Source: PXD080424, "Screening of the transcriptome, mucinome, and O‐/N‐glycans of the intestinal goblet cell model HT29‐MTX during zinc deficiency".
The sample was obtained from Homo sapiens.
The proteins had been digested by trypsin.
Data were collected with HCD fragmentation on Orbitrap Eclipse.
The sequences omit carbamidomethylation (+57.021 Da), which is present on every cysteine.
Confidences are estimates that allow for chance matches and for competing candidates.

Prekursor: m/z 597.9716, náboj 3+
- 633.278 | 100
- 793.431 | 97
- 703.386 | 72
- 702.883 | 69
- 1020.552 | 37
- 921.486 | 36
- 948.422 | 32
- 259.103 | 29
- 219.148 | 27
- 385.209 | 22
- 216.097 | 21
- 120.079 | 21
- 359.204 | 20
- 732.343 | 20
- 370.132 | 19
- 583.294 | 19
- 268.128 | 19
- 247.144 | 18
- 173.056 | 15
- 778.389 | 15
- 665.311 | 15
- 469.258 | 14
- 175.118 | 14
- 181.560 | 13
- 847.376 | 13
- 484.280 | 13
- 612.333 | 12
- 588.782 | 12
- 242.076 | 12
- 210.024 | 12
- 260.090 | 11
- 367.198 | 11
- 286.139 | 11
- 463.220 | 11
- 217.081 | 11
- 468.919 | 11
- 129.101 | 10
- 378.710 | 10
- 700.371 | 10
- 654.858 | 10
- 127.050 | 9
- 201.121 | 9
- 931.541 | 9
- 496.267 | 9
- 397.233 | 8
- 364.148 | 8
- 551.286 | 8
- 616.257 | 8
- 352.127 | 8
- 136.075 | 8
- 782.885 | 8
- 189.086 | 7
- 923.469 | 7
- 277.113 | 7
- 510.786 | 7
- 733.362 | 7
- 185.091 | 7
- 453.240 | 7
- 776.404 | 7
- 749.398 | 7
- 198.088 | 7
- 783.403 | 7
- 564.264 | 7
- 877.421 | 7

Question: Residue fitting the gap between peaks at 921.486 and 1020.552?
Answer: For a gap of 99.066, the match is valine (V), with residue mass 99.068.

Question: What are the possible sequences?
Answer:
* GDSQPSTVVQPLSHPSR, probability 0.99

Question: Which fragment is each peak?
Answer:
m/z 173.056: b2
m/z 175.118: y1
m/z 242.076: b3-H2O
m/z 260.090: b3
m/z 268.128: int. PST-H2O
m/z 286.139: int. PST
m/z 359.204: y3
m/z 370.132: b4-H2O
m/z 385.209: int. PSTV
m/z 484.280: int. PSTVV
m/z 496.267: y4
m/z 510.786: y9++
m/z 583.294: y5
m/z 612.333: int. PSTVVQ
m/z 702.883: y13++
m/z 703.386: y13++ isotope
m/z 776.404: y7-NH3
m/z 793.431: y7
m/z 921.486: y8
m/z 1020.552: y9

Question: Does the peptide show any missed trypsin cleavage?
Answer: None.

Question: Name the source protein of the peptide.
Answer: Isoform B of Annexin A13 (ANXA13, P27216-2), residues 21 to 37.

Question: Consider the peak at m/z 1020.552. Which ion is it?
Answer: That peak, m/z 1020.552, is y9: the last 9 residues (VQPLSHPSR), charge 1+.

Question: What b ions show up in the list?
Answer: b2 and b3.